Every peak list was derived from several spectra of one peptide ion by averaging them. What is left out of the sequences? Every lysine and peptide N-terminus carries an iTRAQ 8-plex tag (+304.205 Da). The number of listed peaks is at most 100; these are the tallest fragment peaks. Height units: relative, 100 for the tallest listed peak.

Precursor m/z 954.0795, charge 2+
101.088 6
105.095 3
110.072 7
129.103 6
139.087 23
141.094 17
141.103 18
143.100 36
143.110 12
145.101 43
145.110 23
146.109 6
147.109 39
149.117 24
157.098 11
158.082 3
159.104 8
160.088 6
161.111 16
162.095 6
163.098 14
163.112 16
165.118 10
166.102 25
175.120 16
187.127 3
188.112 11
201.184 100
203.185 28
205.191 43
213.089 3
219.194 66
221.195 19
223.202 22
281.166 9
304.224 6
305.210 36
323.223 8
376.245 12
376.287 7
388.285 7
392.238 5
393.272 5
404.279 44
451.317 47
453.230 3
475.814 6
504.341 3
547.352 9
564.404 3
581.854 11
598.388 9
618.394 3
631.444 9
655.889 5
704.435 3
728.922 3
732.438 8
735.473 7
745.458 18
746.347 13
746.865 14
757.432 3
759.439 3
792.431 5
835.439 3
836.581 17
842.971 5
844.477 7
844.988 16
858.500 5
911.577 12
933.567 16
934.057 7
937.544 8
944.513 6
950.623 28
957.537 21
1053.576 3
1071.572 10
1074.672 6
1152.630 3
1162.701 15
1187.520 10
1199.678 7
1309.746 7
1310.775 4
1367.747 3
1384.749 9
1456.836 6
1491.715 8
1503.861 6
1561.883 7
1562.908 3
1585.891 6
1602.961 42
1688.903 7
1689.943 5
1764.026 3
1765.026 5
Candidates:
  VKNPDFFK - 0.99
Modified residues: only the fixed ones | Chemical formula: C69[13C]21H143N20[15N]3O21 | Calculated mass: 1906.1444 Da | Protein: Cyclopropane-fatty-acyl-phospholipid synthase (cfa, P0A9H7) | Species: Escherichia coli
Fragment matches:
451.317,y1
598.388,y2
745.458,y3
957.537,y5
1071.572,y6
1503.861,y7
404.279,b1
836.581,b2
950.623,b3
1162.701,b5
581.854,b5(2+)
1456.836,b7
728.922,b7(2+)
1053.576,y6-H2O
376.287,a1
759.439,internal KNPD
305.210,tag ion

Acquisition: Organism of origin: Escherichia coli. Fragmentation: HCD.